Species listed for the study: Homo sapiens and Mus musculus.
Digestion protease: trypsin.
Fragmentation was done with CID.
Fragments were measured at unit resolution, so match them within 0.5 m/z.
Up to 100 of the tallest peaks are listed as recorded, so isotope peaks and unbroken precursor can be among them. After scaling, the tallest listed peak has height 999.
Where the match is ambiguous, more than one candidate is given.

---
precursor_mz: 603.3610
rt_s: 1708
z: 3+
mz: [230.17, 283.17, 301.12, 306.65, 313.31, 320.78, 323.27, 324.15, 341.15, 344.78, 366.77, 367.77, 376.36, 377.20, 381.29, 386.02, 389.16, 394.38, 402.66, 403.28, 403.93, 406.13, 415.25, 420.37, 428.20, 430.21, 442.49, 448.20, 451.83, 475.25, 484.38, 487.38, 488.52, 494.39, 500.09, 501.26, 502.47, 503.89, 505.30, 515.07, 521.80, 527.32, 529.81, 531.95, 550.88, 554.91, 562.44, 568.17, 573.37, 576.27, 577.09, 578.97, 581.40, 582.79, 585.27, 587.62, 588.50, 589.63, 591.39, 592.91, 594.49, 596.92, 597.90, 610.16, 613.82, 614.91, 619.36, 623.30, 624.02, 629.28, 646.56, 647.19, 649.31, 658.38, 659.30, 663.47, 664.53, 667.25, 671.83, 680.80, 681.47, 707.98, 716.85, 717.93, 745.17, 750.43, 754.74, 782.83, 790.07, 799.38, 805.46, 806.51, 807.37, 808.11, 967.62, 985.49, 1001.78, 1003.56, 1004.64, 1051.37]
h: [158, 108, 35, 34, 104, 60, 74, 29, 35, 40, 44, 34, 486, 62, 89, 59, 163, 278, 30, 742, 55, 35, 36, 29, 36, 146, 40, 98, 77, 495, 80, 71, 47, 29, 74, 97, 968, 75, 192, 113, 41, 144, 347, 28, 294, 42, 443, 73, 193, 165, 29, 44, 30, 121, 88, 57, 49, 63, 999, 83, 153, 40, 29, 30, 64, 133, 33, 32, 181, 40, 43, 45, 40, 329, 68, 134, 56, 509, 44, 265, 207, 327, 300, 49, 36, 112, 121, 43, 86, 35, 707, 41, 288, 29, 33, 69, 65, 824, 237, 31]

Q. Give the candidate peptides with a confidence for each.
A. SAAAFK(tmt)PVGSTSVK(tmt)
Estimated confidence: 99%

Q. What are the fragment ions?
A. 230.17 is b3, 283.17 is b4-H2O, 301.12 is b4, 376.36 is y1, 377.20 is y1 iso1, 403.28 is b6++, 430.21 is b5-H2O, 448.20 is b5, 475.25 is y2, 501.26 is b8++, 502.47 is y8++, 527.32 is y11+++, 529.81 is b9++, 550.88 is y12+++, 562.44 is y3, 573.37 is b10++, 614.91 is b11-H2O++, 624.02 is b11++, 658.38 is b12-H2O++, 663.47 is y4, 664.53 is y4 iso1, 667.25 is b12++, 680.80 is y9++, 707.98 is b13-H2O++, 716.85 is b13++, 750.43 is y5, 754.74 is y10++, 790.07 is y11++, 805.46 is b6, 806.51 is b6 iso1, 807.37 is y6, 1003.56 is y8, 1004.64 is y8 iso1

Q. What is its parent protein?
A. PDZ and LIM domain protein 5 (Pdlim5, Q8CI51, Mus musculus), residues 345 to 358.

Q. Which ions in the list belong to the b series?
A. b3, b4, b5, b6, b8, b9, b10, b11, b12 and b13.

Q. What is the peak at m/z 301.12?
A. The peak at m/z 301.12 comes from b4, that is, the first 4 residues (SAAA), charge 1+.